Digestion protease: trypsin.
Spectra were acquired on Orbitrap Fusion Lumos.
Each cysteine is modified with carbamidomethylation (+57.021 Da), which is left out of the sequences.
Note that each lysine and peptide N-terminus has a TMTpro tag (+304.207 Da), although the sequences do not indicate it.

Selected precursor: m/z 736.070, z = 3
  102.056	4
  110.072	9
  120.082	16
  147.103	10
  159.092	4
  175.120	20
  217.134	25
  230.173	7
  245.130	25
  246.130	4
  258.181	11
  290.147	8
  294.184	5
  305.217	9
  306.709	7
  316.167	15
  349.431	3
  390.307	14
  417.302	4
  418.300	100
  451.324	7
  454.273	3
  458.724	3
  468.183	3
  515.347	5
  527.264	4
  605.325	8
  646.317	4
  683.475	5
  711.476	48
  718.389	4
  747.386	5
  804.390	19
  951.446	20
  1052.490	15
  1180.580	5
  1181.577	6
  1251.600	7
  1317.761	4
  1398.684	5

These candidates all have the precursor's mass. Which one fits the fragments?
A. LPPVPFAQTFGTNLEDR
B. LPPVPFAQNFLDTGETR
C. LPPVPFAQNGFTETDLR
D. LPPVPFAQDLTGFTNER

Candidate A: LPPVPFAQTFGTNLEDR.

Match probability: 99%
Assigned peaks: {"175.120": "y1", "290.147": "y2", "646.317": "y5", "804.390": "y7", "951.446": "y8", "1052.490": "y9", "1180.580": "y10", "1251.600": "y11", "1398.684": "y12", "418.300": "b1", "515.347": "b2", "711.476": "b4", "390.307": "a1", "217.134": "internal-PF-CO", "245.130": "internal-PF", "294.184": "internal-PPV", "316.167": "internal-PFA", "102.056": "E immonium", "120.082": "F immonium", "305.217": "tag ion", "1181.577": "y10 isotope"}